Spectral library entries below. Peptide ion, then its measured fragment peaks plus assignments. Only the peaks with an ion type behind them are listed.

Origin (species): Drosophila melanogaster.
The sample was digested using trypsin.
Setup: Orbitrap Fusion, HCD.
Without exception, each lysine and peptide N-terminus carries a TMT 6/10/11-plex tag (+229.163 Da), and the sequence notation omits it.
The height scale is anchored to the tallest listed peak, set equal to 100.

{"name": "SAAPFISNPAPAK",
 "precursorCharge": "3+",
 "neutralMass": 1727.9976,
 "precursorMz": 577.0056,
 "data": [[120.081, 2, "imm. F"], [141.102, 7, "internal AP-CO"], [169.097, 6, "internal AP"], [183.113, 2, "internal IS-H2O"], [201.123, 1, "internal IS"], [202.082, 3, "internal SN"], [212.103, 3, "internal NP"], [217.133, 2, "internal PF-CO"], [230.170, 17, "whole tag"], [245.128, 3, "internal PF"], [272.686, 19, "y(3)++"], [283.139, 1, "internal NPA"], [317.202, 3, "b(1)"], [360.244, 2, "a(2)"], [376.275, 30, "y(1)"], [388.239, 11, "b(2)"], [431.281, 4, "a(3)"], [447.312, 17, "y(2)"], [459.276, 60, "b(3)"], [526.354, 2, "y(3)-H2O"], [528.334, 2, "a(4)"], [544.365, 100, "y(3)"], [556.325, 8, "b(4)"], [615.402, 12, "y(4)"], [675.402, 13, "a(5)"], [703.397, 76, "b(5)"], [712.454, 22, "y(5)"], [788.484, 5, "a(6)"], [816.481, 11, "b(6)"], [885.502, 12, "b(7)-H2O"], [903.512, 8, "b(7)"], [989.561, 2, "a(8)"], [999.545, 3, "b(8)-H2O"], [1017.555, 13, "b(8)"]]}
Match confidence: very strong, 99%

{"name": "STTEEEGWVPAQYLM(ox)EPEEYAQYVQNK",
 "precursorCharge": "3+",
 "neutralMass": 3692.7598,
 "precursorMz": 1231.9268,
 "data": [[136.076, 7, "imm. Y"], [141.102, 11, "internal PA-CO"], [159.092, 24, "imm. W"], [169.097, 17, "internal PA"], [199.107, 6, "internal EP-CO"], [200.103, 5, "internal AQ"], [227.102, 16, "internal EP"], [230.170, 70, "whole tag"], [259.092, 5, "internal EE"], [264.134, 5, "internal QY-CO"], [277.084, 6, "internal M(ox)E"], [292.128, 5, "internal QY"], [297.155, 73, "internal PAQ"], [317.202, 13, "b(1)"], [356.144, 24, "internal EPE"], [363.166, 12, "internal AQY"], [376.275, 43, "y(1)"], [418.249, 11, "b(2)"], [460.218, 27, "internal PAQY"], [473.291, 5, "y(2)-NH3"], [490.318, 58, "y(2)"], [519.207, 10, "internal PEEY"], [519.296, 15, "b(3)"], [573.302, 12, "internal PAQYL"], [590.244, 5, "internal PEEYA"], [601.350, 13, "y(3)-NH3"], [618.376, 83, "y(3)"], [620.344, 16, "a(4)"], [648.339, 35, "b(4)"], [717.445, 59, "y(4)"], [718.301, 5, "internal PEEYAQ"], [720.337, 5, "internal PAQYLM(ox)"], [777.381, 46, "b(5)"], [878.429, 14, "a(6)"], [880.507, 37, "y(5)"], [906.424, 49, "b(6)"], [963.445, 95, "b(7)"], [1008.564, 23, "y(6)"], [1062.578, 5, "y(7)-NH3"], [1079.603, 29, "y(7)"], [1121.528, 85, "a(8)"], [1131.516, 5, "b(8)-H2O"], [1149.524, 100, "b(8)"], [1220.597, 13, "a(9)"], [1242.664, 16, "y(8)"], [1248.591, 100, "b(9)"], [1371.703, 4, "y(9)"], [1597.800, 24, "y(11)"]]}
Match confidence: very strong, 99%

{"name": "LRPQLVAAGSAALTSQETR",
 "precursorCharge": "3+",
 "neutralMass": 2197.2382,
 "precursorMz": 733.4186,
 "data": [[175.119, 21, "y(1)"], [216.097, 7, "internal SQ"], [226.118, 7, "internal PQ"], [230.170, 100, "whole tag"], [276.166, 25, "y(2)"], [315.258, 8, "a(1)"], [343.254, 10, "b(1)"], [410.765, 9, "b(5)-NH3++"], [419.278, 10, "b(5)++"], [468.811, 18, "b(6)++"], [482.327, 9, "b(2)-NH3"], [504.331, 27, "b(7)++"], [539.849, 17, "b(8)++"], [568.360, 23, "b(9)++"], [602.870, 12, "b(10)-H2O++"], [611.876, 32, "b(10)++"], [620.298, 20, "y(5)"], [638.389, 12, "b(11)-H2O++"], [638.890, 13, "b(11)-H2O++ isotope"], [647.394, 25, "b(11)++"], [682.913, 26, "b(12)++"], [683.414, 30, "b(12)++ isotope"], [707.439, 14, "b(4)-NH3"], [721.346, 37, "y(6)"], [727.750, 10, "prec-NH3+++"], [820.523, 11, "b(5)-NH3"], [834.430, 25, "y(7)"], [905.467, 26, "y(8)"], [976.504, 14, "y(9)"], [1063.534, 7, "y(10)"], [1064.538, 8, "y(10) isotope"], [1120.556, 22, "y(11)"], [1191.594, 13, "y(12)"], [1262.631, 13, "y(13)"], [1263.635, 15, "y(13) isotope"]]}
Match confidence: very strong, 99%

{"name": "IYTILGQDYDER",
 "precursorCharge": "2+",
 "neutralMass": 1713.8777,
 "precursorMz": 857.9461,
 "data": [[136.076, 5, "imm. Y"], [175.119, 23, "y(1)"], [230.170, 66, "whole tag"], [286.150, 5, "y(2)-H2O"], [287.134, 6, "y(2)-NH3"], [304.161, 100, "y(2)"], [315.259, 15, "a(1)"], [343.253, 19, "b(1)"], [401.177, 3, "y(3)-H2O"], [402.161, 4, "y(3)-NH3"], [419.188, 6, "y(3)"], [506.316, 13, "b(2)"], [579.369, 3, "a(3)"], [582.251, 19, "y(4)"], [589.353, 5, "b(3)-H2O"], [607.363, 31, "b(3)"], [692.453, 4, "a(4)"], [702.437, 5, "b(4)-H2O"], [720.448, 21, "b(4)"], [833.532, 12, "b(5)"], [882.357, 3, "y(7)"], [890.554, 5, "b(6)"], [995.441, 3, "y(8)"], [1133.638, 8, "b(8)"], [1372.635, 5, "y(11)"], [1411.728, 4, "b(10)"]]}
Match confidence: very strong, 99%